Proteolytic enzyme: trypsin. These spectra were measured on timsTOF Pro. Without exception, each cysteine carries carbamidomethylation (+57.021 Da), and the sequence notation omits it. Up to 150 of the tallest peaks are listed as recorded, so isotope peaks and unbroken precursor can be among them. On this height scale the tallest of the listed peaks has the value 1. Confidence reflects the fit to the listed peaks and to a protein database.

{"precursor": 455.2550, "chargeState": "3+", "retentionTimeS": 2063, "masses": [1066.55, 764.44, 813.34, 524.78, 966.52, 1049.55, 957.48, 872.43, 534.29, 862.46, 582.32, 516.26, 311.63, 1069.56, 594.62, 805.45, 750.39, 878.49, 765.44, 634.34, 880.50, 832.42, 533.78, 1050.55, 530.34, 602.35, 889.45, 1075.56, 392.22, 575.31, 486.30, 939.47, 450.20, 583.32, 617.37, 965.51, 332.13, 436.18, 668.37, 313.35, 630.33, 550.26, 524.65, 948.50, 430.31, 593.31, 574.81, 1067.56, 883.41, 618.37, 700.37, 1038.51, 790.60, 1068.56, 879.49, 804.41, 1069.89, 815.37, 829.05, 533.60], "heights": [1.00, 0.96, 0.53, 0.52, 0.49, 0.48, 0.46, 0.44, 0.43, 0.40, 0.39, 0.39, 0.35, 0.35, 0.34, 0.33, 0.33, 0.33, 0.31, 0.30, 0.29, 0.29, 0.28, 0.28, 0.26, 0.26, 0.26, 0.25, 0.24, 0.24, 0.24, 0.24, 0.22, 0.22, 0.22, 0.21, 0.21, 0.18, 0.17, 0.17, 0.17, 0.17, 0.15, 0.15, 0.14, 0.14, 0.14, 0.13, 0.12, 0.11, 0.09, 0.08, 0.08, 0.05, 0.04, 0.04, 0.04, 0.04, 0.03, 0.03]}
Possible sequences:
1. VVVTSNFSLRGGK | 99%
Modifications: none | Calculated mass: 1362.7619 Da | Share of listed intensity explained: 39% | Backbone bonds with an ion: 6 of 12 | Measured neutral mass: 1362.743 Da | Order taken from the database: L9-K13
Ions assigned: 530.34 [y5], 617.37 [y6], 764.44 [y7], 878.49 [y8], 965.51 [y9], 1066.55 [y10], 533.78 [y10++], 486.30 [b5], 948.50 [y9-NH3], 1049.55 [y10-NH3], 524.78 [y10-H2O++], 574.81 [y11-NH3++], 582.32 [b6-H2O], 450.20 [internal-TSNF], 583.32 [b6-H2O 13C], 618.37 [y6 13C], 879.49 [y8 13C], 1050.55 [y10-NH3 13C], 1067.56 [y10 13C], 1068.56 [y10 13C2]